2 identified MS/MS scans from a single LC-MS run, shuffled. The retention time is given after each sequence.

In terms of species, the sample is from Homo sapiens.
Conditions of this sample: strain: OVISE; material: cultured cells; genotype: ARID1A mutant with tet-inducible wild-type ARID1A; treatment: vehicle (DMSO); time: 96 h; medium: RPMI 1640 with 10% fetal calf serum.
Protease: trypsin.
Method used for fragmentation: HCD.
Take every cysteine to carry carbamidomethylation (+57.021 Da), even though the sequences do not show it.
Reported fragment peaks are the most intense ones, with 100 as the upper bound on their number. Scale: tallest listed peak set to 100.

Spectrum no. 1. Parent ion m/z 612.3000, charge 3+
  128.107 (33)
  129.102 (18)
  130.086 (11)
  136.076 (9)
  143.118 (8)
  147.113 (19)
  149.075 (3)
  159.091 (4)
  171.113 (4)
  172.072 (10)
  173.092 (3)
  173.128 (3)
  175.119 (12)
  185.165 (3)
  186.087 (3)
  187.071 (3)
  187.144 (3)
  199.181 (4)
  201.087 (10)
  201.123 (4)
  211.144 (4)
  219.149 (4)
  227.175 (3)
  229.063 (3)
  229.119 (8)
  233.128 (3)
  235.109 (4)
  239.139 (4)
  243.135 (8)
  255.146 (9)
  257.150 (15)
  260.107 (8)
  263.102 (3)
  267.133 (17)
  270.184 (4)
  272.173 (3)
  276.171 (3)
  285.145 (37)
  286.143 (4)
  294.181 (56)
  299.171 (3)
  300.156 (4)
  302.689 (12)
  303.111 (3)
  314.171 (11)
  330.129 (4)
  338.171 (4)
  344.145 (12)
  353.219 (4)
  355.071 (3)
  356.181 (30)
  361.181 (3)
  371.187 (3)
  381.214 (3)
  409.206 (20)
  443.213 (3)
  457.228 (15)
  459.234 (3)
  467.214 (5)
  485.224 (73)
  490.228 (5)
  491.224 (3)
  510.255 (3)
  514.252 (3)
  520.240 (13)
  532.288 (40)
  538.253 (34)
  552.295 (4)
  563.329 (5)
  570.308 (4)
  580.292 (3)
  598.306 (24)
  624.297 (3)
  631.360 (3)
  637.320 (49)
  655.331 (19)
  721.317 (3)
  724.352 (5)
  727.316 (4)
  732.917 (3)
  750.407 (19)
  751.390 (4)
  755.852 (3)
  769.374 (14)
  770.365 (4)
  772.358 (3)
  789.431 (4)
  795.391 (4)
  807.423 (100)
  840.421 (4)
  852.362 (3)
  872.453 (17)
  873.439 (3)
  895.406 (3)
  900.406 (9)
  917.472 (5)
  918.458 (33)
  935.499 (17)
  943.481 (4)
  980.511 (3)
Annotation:
* 147.113 = y(1) +K
* 294.181 = y(2) +F
* 409.206 = y(3) +D
* 538.253 = y(4) +E
* 637.320 = y(5) +V
* 750.407 = y(6) +L
* 807.423 = y(7) +G
* 285.145 = b(2) +[Acetyl]-LE
* 356.181 = b(3) +A
* 485.224 = b(4) +E
* 598.306 = b(5) +L
* 655.331 = b(6) +G
* 769.374 = b(7) +N
* 900.406 = b(8) +M
* 129.102 = y(1)-H2O
* 130.086 = y(1)-NH3
* 276.171 = y(2)-H2O
* 520.240 = y(4)-H2O
* 917.472 = y(8)-H2O
* 918.458 = y(8)-NH3
* 459.234 = y(8)-H2O²⁺
* 267.133 = b(2)-H2O
* 338.171 = b(3)-H2O
* 467.214 = b(4)-H2O
* 580.292 = b(5)-H2O
* 128.107 = a(1)
* 257.150 = a(2)
* 457.228 = a(4)
* 143.118 = internal-LG-CO
* 171.113 = internal-LG
* 172.072 = internal-GN
* 173.092 = internal-EA-CO
* 186.087 = internal-QG
* 201.087 = internal-EA
* 201.123 = internal-VE-CO
* 229.119 = internal-VE
* 235.109 = internal-DF-CO
* 243.135 = internal-EL
* 260.107 = internal-MQ
* 263.102 = internal-DF
* 299.171 = internal-QGL
* 300.156 = internal-ELG
* 303.111 = internal-GNM
* 314.171 = internal-AEL
* 330.129 = internal-EAE
* 344.145 = internal-VED
* 443.213 = internal-EAEL
Likeliest peptide: [Acetyl]-LEAELGNMQGLVEDFK, firm, 99%
Retention time: 209.3 min

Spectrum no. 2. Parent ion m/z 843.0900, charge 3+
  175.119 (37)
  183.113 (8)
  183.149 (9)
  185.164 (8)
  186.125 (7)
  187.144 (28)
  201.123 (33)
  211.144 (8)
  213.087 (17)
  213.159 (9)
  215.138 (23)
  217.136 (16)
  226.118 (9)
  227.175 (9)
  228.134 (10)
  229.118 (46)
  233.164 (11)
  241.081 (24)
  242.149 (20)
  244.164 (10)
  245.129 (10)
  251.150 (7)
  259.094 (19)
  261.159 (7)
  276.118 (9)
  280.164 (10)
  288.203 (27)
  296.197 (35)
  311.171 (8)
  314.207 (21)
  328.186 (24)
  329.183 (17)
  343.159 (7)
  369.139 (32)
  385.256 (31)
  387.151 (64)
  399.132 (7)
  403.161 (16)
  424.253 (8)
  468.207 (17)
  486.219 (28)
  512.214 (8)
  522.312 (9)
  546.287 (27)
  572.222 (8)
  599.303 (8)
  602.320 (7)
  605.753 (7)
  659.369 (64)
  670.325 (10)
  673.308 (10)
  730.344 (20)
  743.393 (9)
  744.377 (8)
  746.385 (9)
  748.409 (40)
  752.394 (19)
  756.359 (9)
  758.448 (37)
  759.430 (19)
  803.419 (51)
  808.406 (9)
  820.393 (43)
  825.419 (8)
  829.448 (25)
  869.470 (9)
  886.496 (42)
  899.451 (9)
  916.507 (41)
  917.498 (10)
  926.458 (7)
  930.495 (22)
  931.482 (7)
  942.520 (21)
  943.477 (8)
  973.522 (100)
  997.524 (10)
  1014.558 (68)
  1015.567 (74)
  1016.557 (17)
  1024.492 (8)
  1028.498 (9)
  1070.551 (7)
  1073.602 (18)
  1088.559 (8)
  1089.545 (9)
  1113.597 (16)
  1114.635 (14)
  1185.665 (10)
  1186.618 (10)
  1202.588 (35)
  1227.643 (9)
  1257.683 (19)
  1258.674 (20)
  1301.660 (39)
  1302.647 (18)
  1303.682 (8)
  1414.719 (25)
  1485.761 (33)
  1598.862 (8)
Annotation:
* 175.119 = y(1) +R
* 288.203 = y(2) +L
* 546.287 = y(4) +EE
* 659.369 = y(5) +L
* 758.448 = y(6) +V
* 886.496 = y(7) +Q
* 1014.558 = y(8) +Q
* 229.118 = b(2) +VE
* 328.186 = b(3) +V
* 730.344 = b(6) +LCE
* 869.470 = y(7)-NH3
* 997.524 = y(8)-NH3
* 825.419 = b(7)-H2O
* 201.123 = a(2)
* 343.159 = internal-ENV
* 403.161 = internal-LCE
* 1015.567 = y(8) 13C
Likeliest peptide: VEVLCELVNDENVQQVLEELR, firm, 99%
Retention time: 236.2 min